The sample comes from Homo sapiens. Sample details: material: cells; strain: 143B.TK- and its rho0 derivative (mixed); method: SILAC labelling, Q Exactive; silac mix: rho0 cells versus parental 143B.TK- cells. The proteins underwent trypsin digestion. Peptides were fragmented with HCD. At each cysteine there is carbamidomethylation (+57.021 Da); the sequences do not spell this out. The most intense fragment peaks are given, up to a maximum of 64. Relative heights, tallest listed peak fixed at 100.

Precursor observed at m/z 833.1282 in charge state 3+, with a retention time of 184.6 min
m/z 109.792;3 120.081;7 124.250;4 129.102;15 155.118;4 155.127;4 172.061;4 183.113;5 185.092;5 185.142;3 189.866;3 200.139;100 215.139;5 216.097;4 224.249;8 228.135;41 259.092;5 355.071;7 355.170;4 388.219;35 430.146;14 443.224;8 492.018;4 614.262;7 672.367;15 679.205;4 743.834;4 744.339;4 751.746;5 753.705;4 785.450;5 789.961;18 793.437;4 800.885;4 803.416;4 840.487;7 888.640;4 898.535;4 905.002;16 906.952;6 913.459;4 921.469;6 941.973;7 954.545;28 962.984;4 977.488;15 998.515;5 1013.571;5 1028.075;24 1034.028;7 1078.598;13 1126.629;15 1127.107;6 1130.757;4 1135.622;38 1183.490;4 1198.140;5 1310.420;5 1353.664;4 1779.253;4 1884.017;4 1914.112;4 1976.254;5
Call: NINTFVETPVQKLDLLGNLPGSK [99%]
Mods: none
Elemental formula: C112H185N29O35
Error: +1.6 ppm
Explained intensity: 62%
Bonds covered: 12 of 22
Taxon: Homo sapiens
Peak identities: 200.139 = a2; 228.135 = b2; 1135.622 = y21++; 388.219 = y4; 954.545 = y18++; 1028.075 = y19++; 789.961 = y15++; 905.002 = y17++; 672.367 = y7; 129.102 = y1-H2O; 1078.598 = y20++; 443.224 = b4; 120.081 = imm. F; 840.487 = y16++; 1127.107 = y21-NH3++; 785.450 = y8; 1013.571 = y10; 216.097 = internal NT; 898.535 = y9